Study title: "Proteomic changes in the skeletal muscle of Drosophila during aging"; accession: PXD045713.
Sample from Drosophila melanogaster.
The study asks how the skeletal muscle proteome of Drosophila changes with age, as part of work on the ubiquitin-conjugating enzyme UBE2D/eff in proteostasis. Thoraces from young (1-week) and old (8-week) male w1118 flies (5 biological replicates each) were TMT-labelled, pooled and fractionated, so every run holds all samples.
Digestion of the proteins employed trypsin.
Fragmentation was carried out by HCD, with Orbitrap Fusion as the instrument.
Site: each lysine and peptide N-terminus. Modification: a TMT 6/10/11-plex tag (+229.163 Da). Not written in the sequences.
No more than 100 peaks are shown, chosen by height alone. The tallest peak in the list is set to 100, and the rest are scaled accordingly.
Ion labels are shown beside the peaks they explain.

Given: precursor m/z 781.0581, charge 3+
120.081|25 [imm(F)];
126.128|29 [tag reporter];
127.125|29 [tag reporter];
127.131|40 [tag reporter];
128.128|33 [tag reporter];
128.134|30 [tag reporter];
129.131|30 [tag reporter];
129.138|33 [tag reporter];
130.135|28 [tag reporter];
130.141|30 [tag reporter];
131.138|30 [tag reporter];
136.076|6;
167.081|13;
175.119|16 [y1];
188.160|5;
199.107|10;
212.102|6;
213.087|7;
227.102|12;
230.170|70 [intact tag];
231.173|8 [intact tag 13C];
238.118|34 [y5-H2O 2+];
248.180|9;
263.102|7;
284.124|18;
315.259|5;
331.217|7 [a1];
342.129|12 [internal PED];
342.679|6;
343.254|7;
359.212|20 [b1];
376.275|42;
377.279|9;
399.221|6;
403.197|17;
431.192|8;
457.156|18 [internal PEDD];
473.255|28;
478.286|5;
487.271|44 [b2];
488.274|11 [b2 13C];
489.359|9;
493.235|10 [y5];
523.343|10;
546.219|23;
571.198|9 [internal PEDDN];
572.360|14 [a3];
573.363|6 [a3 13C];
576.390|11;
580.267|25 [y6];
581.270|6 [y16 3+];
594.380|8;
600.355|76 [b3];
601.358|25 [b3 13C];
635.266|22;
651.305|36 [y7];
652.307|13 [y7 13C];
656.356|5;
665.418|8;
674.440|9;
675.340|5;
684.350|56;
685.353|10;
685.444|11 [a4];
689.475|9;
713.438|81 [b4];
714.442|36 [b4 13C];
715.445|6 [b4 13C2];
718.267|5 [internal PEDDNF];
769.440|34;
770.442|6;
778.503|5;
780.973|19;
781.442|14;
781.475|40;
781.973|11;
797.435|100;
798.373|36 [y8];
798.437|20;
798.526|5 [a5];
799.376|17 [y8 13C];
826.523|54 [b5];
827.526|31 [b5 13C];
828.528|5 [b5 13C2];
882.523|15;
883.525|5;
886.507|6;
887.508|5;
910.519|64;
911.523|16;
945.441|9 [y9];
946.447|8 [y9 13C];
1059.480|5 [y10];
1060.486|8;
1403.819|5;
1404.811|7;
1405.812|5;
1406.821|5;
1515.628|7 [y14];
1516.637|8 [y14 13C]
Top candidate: EQLILPEDDNFFASGSSSR
Confidence: very strong
Competing matches: none close
Mods: only the fixed ones
Precursor error: +3.8 ppm
Residues the ladder does not order: P6-D9, G15-S18